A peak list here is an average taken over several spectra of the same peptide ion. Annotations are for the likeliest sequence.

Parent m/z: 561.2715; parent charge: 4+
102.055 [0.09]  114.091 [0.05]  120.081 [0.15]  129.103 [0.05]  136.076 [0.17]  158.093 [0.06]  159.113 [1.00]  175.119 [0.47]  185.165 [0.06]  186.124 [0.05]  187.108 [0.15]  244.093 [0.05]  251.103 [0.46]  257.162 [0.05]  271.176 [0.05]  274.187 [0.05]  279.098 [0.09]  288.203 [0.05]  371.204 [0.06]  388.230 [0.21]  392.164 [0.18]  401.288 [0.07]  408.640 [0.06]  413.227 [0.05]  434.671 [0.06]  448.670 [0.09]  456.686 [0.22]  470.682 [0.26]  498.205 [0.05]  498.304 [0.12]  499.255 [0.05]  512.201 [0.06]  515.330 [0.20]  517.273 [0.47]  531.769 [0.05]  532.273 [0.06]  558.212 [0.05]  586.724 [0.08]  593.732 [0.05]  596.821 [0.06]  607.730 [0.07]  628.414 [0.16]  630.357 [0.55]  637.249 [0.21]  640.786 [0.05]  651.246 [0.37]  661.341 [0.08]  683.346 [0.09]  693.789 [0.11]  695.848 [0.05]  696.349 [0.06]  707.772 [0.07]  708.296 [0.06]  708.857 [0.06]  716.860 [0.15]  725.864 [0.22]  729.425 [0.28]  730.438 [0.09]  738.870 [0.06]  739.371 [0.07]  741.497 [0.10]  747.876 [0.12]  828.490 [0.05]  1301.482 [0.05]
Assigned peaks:
y1+: 175.12
y2+: 274.19
y3+: 388.23
y4+: 517.27
y5+: 630.36
y6+: 729.43
y7+: 828.49
b2+: 279.10
y1-NH3+: 158.09
y2-NH3+: 257.16
y3-NH3+: 371.20
y4-H2O+: 499.26
a2+: 251.10
immonium E: 102.06
immonium Y: 136.08
y6+ isotope: 730.44
Putative peptide: DYLDGVDVAEGELVVLENVR with a potassium ion in place of a proton (+37.956 Da); the site is not settled - fairly high

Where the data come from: Species of origin: Escherichia coli. The peptide ions were fragmented by HCD.